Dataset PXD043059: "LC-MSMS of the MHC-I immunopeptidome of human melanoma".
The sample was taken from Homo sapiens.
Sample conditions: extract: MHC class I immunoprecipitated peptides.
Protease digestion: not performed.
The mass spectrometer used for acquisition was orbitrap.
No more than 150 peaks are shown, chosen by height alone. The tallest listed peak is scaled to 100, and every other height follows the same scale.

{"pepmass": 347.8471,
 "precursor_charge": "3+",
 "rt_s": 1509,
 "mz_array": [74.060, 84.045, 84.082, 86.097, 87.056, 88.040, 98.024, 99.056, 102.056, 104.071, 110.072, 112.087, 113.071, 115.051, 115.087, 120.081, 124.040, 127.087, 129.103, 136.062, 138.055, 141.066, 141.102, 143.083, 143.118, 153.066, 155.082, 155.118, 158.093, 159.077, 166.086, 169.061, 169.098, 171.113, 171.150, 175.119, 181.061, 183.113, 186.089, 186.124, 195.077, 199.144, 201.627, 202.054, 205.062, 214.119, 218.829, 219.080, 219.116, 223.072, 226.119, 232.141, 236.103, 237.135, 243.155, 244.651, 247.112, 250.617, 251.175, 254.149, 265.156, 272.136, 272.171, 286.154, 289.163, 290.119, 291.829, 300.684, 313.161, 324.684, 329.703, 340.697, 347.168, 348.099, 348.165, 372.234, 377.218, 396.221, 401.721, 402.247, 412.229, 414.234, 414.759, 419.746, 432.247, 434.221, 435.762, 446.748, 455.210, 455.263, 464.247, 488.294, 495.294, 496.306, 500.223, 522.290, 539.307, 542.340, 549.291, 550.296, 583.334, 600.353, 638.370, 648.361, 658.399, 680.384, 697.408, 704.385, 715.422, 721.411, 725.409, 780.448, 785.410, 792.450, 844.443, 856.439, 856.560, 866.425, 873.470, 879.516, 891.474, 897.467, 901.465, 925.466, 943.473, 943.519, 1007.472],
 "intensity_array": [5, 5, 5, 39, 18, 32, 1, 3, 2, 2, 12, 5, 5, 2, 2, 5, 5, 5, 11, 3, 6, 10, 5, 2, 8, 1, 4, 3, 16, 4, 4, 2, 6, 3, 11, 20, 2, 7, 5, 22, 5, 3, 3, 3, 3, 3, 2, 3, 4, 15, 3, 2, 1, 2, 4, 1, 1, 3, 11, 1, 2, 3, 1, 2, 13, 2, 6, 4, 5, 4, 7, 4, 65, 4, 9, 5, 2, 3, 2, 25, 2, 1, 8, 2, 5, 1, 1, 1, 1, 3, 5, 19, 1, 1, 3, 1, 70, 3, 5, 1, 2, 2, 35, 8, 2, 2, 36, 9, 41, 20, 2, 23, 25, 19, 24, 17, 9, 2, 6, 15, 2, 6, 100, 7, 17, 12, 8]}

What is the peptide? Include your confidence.
NAAM[Oxidation]VHINR
ID confidence: 99%

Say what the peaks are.
86.097 → immonium L/I
87.056 → a1
110.072 → immonium H
112.087 → immonium R-NH3
158.093 → a2
169.061 → b2-NH3
175.119 → y1
186.089 → b2
201.627 → y3++
272.136 → y2-NH3
286.154 → y7+++
289.163 → y2
290.119 → internal AAM[Oxidation]
402.247 → y3
432.247 → y8-CH4SO++
455.210 → internal AM[Oxidation]VH
464.247 → y8++
539.307 → y4
638.370 → y5
721.411 → y6-CH4SO
785.410 → y6
792.450 → y7-CH4SO